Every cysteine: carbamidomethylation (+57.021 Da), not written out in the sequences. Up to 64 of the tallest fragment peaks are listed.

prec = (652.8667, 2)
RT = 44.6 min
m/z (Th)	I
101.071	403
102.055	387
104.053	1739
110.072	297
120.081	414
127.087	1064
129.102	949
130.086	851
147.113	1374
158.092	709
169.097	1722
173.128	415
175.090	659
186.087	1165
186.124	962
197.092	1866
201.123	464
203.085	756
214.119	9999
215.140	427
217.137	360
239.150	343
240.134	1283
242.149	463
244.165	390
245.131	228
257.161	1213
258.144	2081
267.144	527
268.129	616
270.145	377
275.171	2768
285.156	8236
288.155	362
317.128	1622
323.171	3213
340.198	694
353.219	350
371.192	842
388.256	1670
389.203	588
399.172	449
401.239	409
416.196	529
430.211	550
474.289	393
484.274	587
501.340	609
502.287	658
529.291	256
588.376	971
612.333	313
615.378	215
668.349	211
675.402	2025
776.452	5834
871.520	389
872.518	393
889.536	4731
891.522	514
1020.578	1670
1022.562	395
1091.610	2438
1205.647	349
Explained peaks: y1 (147.113); y2 (275.171); y3 (388.256); y4 (501.340); y5 (588.376); y6 (675.402); y7 (776.452); y8 (889.536); y9 (1020.578); y10 (1091.610); y11 (1205.647); b2 (214.119); b3 (285.156); b4 (416.196); y1-H2O (129.102); y1-NH3 (130.086); y2-NH3 (258.144); y8-H2O (871.520); b2-NH3 (197.092); b3-H2O (267.144); b3-NH3 (268.129); b4-NH3 (399.172); a2 (186.124); a3 (257.161); int NA-CO (158.092); int SL-CO (173.128); int AM-CO (175.090); int NA (186.087); int SL (201.123); int AM (203.085); int LT (215.140); int ML-CO (217.137); int IQ (242.149); int ML (245.131); int SSL-H2O (270.145); int SSL (288.155); int NAM (317.128); int LTSS (389.203); int SSLI (401.239); int NAML (430.211); immonium Q (101.071); immonium M (104.053); y8-H2O isotope (872.518)
Suggested sequence: VNAMLTSSLIQK
Probability: 99%
Chemical formula: C56H101N15O18S
Bonds covered: 11 of 11
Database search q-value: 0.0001
Stretches of unproven order: none

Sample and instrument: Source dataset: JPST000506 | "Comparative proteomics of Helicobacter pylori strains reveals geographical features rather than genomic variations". Sample conditions: organism: Helicobacter pylori. Proteins were proteolysed with trypsin.